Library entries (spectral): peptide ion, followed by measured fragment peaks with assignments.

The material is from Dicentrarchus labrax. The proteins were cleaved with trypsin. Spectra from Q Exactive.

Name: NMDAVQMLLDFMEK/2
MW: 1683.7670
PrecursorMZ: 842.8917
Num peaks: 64
120.081 364 imm. F
129.102 216 y1-H2O
130.086 124 y1-NH3
136.076 173
147.113 289 y1
153.066 227
159.059 120
159.092 82
170.093 951
171.113 118 int(AV)
187.072 99 int(DA)
199.108 80
216.638 91
218.096 801 a2
227.103 109
228.135 103 int(VQ)
229.064 317 b2-NH3
240.134 111
246.091 999 b2
247.075 99 int(MD)
258.145 169 y2-H2O
276.155 206 y2
286.140 106 int(DAV)
318.112 140 int(MDA)
326.081 95
326.171 121
327.065 94
338.134 305
342.203 85 int(LLD)
343.108 166 b3-H2O
344.092 110 b3-NH3
361.118 830 b3
373.191 112 int(QML)
376.187 151 int(LDF)
381.160 85
407.196 332 y3
415.129 214 b4-NH3
415.165 87
432.155 730 b4
442.737 77
473.243 85 int(MLLD)
486.202 105
514.196 83 b5-NH3
531.224 197 b5
554.264 592 y4
565.310 95
583.292 78
584.274 106
669.292 539 y5
782.377 493 y6
787.090 79
795.420 143
862.377 101
895.460 417 y7
908.504 175
1007.582 78
1026.500 656 y8
1137.533 449 y9-NH3
1154.561 415 y9
1233.664 285
1253.630 297 y10
1324.672 133 y11
1340.433 73
1439.688 218 y12
Chance of being right: 0.99

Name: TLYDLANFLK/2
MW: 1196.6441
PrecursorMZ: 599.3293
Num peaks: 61
84.045 24
84.081 34 imm. K-NH3
86.097 311 imm. L/I
87.199 11
87.452 13
92.172 13
93.073 13
100.937 12
101.071 91
102.055 15
110.072 24
110.263 12
110.680 19
120.081 74 imm. F
129.102 40 y1-H2O
130.065 17
130.086 32 y1-NH3
136.076 215 imm. Y
142.123 19
143.118 92
147.113 50 y1
152.059 15
163.555 14
173.536 14
175.119 16
187.144 999 a2
215.139 248 b2
227.102 15
229.118 22 int(DL)
233.092 19
251.103 63 int(YD-CO)
260.196 28 y2
262.118 17 int(NF)
270.108 26
279.097 36 int(YD)
299.171 22 int(LAN)
299.516 17
300.156 21 int(DLA)
320.182 13
375.203 22 int(NFL)
392.181 25 int(LYD)
401.149 16
407.266 41 y3
413.950 14
414.199 23 int(DLAN)
442.730 18
521.308 57 y4
544.243 20
557.308 20
561.265 29
571.319 32
592.347 73 y5
629.333 17
704.881 21
705.427 102 y6
724.329 33
787.110 18
820.456 97 y7
965.243 15
983.520 171 y8
1083.603 16
Chance of being right: 0.99

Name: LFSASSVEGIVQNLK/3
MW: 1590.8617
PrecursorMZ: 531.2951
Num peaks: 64
110.071 71
120.081 658 imm. F
120.085 76
129.102 184 y1-H2O
130.086 111 y1-NH3
131.081 74 int(SA-CO)
136.076 271
143.118 258 int(GI-CO)
147.113 320 y1
159.076 140 int(SA)
159.113 62
171.113 113 int(GI)
173.128 218
175.119 137
185.165 75
187.071 69 int(EG)
200.139 59 int(VQ-CO)
201.123 143
225.098 62
228.098 62
228.134 212 int(VQ)
233.165 428 a2
235.108 75 int(FS)
243.109 124 int(QN)
254.150 80
260.197 103 y2
261.160 179 b2
297.119 93
300.155 89 int(EGI)
315.129 110
330.181 124 b3-H2O
342.177 184 int(VQN)
348.192 109 b3
353.219 94
357.213 126 y3-NH3
374.240 309 y3
387.180 108
389.251 164
401.218 117 b4-H2O
410.204 93
414.198 60
428.215 79
433.185 92
451.195 71
455.261 101 int(IVQN)
479.192 344
484.287 86 y4-H2O
485.270 263 y4-NH3
502.298 372 y4
502.333 134
557.273 88
575.283 95 b6-H2O
601.367 999 y5
665.397 106
674.350 81 b7-H2O
714.451 83 y6
735.278 72
771.473 495 y7
787.079 63
793.455 148
882.505 96 y8-H2O
900.516 238 y8
921.514 105
1621.723 71
Chance of being right: 0.99

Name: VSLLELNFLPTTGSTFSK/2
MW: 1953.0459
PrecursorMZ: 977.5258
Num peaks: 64
136.075 66
147.113 66 y1
171.113 77 int(PT-CO)
175.119 44
199.107 45 int(PT)
199.180 53 int(LL-CO)
201.123 93 int(SL)
209.103 79
227.102 63
227.175 66 int(LL)
229.118 60
234.144 43 y2
243.134 118 int(LE)
272.171 80
282.181 259 b3-H2O
290.098 60
296.197 54 int(SLL-H2O)
300.191 87 b3
314.207 63 int(SLL)
316.149 45
342.201 44
356.217 72 int(LLE)
361.135 41
361.244 67
372.166 94
375.203 58 int(LNF)
381.213 61 y3
385.280 51
411.223 58
425.238 130
442.192 46
443.248 93 int(SLLE)
460.203 59
474.220 43
482.259 55 y4
504.244 44 int(ELNF)
524.307 116 b5-H2O
538.322 45
542.318 61 b5
555.278 43
556.333 42
569.293 48 y5
573.287 73
611.339 124
626.312 105 y6
710.406 92
727.360 124 y7
730.331 63
815.439 133
866.496 185
907.449 99 y9-H2O
916.514 54 b8
925.460 999 y9
962.506 49
1036.601 213
1038.541 309 y10
1167.644 102
1185.614 173 y11
1188.604 170
1281.685 219
1299.656 240 y12
1380.756 78
1412.741 154 y13
1541.782 85 y14
Chance of being right: 0.99

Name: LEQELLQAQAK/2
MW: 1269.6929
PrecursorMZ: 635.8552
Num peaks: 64
97.778 81
98.284 82
101.071 370 imm. Q
102.055 147 imm. E
105.681 86
110.072 999
112.142 87
120.081 154
129.103 404 y1-H2O
130.086 111 y1-NH3
136.076 275
142.360 85
147.113 261 y1
172.690 90
172.965 91
175.120 182
181.097 103
188.204 80
193.109 455
196.767 104
201.123 87 y2-NH3
204.134 112
215.139 444 a2
218.150 193 y2
223.155 91
226.117 104
238.047 83
240.098 206
243.134 262 b2
244.166 140
249.157 94
251.150 123
258.109 121
263.519 83
269.106 407
284.272 95
290.805 81
308.967 92
328.197 97 y3-H2O
346.225 111
354.168 92 b3-NH3
365.139 190
369.140 144
371.192 155 b3
417.245 212 y4
467.256 106
505.786 235 y9-H2O 2+
527.290 116
528.277 176 y5-NH3
545.305 159 y5
575.338 108
651.319 105
658.389 459 y6
729.459 137
734.093 98
771.470 236 y7
842.512 103
900.510 168 y8
949.051 96
1001.570 365
1021.518 103
1028.568 98 y9
1109.442 103
1133.604 109
Chance of being right: 0.99

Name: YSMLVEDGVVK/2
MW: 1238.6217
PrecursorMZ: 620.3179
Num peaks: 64
86.097 316 imm. L/I
91.055 81
92.486 37
101.071 51
104.053 673 imm. M
110.072 53
119.049 49
120.081 164
127.087 39
129.066 33
129.102 163 y1-H2O
130.065 42
130.086 72 y1-NH3
133.043 65
136.076 999 imm. Y
143.081 37
147.113 161 y1
155.081 36
172.115 50
175.119 44
178.086 108
181.060 33
183.149 46
185.165 58 int(LV-CO)
191.085 59 int(SM-CO)
199.180 34
201.123 32
213.160 53 int(LV)
217.137 217 int(ML-CO)
219.079 58 int(SM)
223.108 341 a2
228.170 31 y2-H2O
233.092 160 b2-H2O
244.092 53
245.132 92 int(ML)
246.181 132 y2
251.102 243 b2
272.123 72 int(DGV)
332.163 61 int(SML)
336.137 30
355.161 56
364.132 313 b3-H2O
371.192 47 int(DGVV)
373.171 44
382.143 106 b3
401.166 110 int(VEDG)
402.270 189 y4
450.280 31
467.232 40
472.241 76
477.230 39
500.234 98
517.299 120 y5
613.318 62
624.299 31
628.328 49 y6-H2O
645.294 46
646.340 324 y6
693.326 30
745.408 424 y7
799.407 35
858.492 254 y8
989.534 102 y9
1076.558 69 y10
Chance of being right: 0.99